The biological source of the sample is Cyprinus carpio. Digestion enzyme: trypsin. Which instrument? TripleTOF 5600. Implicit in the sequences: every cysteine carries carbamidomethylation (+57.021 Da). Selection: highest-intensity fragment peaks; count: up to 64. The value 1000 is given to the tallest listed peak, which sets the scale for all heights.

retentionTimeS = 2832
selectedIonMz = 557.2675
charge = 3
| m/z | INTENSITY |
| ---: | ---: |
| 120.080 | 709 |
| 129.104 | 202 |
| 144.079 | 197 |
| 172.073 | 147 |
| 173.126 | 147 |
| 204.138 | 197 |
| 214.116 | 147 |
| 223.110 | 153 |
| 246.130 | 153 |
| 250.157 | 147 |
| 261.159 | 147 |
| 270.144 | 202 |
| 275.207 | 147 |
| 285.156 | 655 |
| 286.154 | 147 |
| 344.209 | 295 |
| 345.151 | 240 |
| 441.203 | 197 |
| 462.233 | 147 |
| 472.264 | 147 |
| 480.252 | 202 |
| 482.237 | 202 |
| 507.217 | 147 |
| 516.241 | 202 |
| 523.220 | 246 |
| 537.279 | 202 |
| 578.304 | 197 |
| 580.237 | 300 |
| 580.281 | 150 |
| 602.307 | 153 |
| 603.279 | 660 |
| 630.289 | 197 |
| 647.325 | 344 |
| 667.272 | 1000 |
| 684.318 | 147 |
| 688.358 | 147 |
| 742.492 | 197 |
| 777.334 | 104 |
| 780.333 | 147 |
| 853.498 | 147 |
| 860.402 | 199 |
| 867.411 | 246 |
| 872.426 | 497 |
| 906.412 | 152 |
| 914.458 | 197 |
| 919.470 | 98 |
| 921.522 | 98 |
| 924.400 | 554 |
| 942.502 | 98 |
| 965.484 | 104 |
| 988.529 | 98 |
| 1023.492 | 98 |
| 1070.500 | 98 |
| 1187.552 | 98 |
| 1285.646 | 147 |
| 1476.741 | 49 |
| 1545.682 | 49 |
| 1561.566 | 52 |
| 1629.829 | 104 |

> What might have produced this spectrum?
NGIFSQVGSISGDGM[Oxidation]GK (prob. 99%)

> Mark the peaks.
imm F at 120.080, y1-H2O+ at 129.104, a2+ at 144.079, b2+ at 172.073, y2+ at 204.138, IF internal at 261.159, b3+ at 285.156, FSQV internal at 462.233, y6-CH4SO+ at 516.241, y5+ at 523.220, y6+ at 580.237, y7-CH4SO+ at 603.279, b6-NH3+ at 630.289, b6+ at 647.325, y7+ at 667.272, y14-H2O++ at 684.318, b9-H2O+ at 872.426, y10-H2O+ at 906.412, y10+ at 924.400, y11+ at 1023.492

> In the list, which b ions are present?
b2, b3 and b6.

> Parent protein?
LOW QUALITY PROTEIN: polyunsaturated fatty acid 5-lipoxygenase-like (LOC109101776, A0A9Q9XYF8), residues 414 to 430 (shared; other genes: 4).